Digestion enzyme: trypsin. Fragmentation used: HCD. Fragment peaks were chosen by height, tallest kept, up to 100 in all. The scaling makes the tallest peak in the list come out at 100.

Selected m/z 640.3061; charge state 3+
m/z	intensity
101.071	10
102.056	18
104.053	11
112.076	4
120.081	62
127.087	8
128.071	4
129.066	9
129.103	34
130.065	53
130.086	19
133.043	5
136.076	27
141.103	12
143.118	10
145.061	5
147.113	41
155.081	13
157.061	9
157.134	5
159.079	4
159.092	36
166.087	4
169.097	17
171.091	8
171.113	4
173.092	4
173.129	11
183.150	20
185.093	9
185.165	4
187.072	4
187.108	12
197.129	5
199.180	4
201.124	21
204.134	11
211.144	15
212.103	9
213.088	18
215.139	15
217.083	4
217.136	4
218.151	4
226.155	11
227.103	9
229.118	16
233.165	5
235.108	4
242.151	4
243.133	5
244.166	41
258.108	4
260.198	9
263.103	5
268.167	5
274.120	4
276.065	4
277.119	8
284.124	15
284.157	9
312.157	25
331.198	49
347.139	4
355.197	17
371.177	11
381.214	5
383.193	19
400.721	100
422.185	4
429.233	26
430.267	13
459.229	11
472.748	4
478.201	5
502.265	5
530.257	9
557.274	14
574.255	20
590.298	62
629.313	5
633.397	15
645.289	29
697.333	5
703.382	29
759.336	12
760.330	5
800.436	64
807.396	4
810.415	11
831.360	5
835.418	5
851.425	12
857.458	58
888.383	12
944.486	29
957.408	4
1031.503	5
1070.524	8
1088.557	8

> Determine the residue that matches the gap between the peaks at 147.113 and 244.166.
The peaks are 97.053 apart, matching proline (P) with residue mass 97.053.

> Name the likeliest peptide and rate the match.
APDVFDWGSSGPLC(+57.02)VSPK
Confidence in the match: 0.99

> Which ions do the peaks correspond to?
{"120.081": "Imm-F", "127.087": "internal-GP-CO", "129.103": "y1-H2O", "130.086": "y1-NH3", "133.043": "Imm-C(cam)", "141.103": "a2", "145.061": "internal-GS", "147.113": "y1", "155.081": "internal-GP", "159.092": "Imm-W", "169.097": "b2", "183.150": "internal-PL-CO", "185.093": "internal-SP", "187.108": "internal-VS", "211.144": "internal-PL", "213.088": "internal-PD", "226.155": "y2-H2O", "235.108": "internal-FD-CO", "244.166": "y2", "263.103": "internal-FD", "268.167": "internal-GPL", "284.124": "b3", "312.157": "internal-PDV", "331.198": "y3", "347.139": "internal-C(+57.02)VS", "355.197": "a4", "371.177": "internal-PLC(+57.02)", "383.193": "b4", "400.721": "y7++", "429.233": "y8++", "430.267": "y4", "472.748": "y9++", "502.265": "a5", "530.257": "b5", "557.274": "internal-PLC(+57.02)VS", "574.255": "internal-PDVFD", "590.298": "y5", "645.289": "b6", "703.382": "y6", "760.330": "internal-PDVFDW", "800.436": "y7", "831.360": "b7", "857.458": "y8", "888.383": "b8", "944.486": "y9", "957.408": "b9-H2O", "1070.524": "y11-H2O"}

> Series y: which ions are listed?
y1, y2, y3, y4, y5, y6, y7, y8 and y9.